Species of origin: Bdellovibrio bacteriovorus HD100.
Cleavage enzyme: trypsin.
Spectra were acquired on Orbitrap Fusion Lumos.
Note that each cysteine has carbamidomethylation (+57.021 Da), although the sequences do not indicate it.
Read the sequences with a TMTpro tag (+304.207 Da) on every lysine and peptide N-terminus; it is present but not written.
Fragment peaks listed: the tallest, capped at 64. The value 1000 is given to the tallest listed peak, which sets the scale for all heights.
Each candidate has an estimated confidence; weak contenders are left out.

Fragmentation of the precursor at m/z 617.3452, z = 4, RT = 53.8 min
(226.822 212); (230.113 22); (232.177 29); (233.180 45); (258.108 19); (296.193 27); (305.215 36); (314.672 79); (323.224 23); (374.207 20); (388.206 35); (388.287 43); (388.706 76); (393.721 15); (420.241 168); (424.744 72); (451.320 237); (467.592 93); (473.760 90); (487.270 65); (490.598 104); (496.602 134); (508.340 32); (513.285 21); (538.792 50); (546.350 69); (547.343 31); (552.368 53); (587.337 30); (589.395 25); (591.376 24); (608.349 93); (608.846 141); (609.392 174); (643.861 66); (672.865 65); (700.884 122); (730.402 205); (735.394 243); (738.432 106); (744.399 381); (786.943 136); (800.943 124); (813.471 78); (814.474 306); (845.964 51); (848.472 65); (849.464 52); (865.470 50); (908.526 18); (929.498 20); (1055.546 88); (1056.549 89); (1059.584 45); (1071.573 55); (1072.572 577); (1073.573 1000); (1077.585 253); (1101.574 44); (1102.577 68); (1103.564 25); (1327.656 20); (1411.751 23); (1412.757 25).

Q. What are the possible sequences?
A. DYTHVRPLNSIQEGTK
Confidence: 0.99

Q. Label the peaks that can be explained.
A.
- b10²⁺, 744.399
- y12-H2O²⁺, 814.474
- b10-H2O²⁺, 735.394
- y1, 451.320
- y3, 609.392
- b1, 420.241
- b10³⁺, 496.602
- b11²⁺, 800.943
- b9²⁺, 700.884
- y4, 738.432
- b9³⁺, 467.592
- y5-H2O²⁺, 424.744
- b8²⁺, 643.861
- y5-H2O, 848.472
- y2, 552.368
- y5-NH3, 849.464
- b6²⁺, 538.792
- intact tag, 305.215
- y3-H2O²⁺, 296.193
- y3-H2O, 591.376
- b13²⁺, 929.498

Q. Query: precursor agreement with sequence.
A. Calculated m/z: 617.3454; error: -0.3 ppm.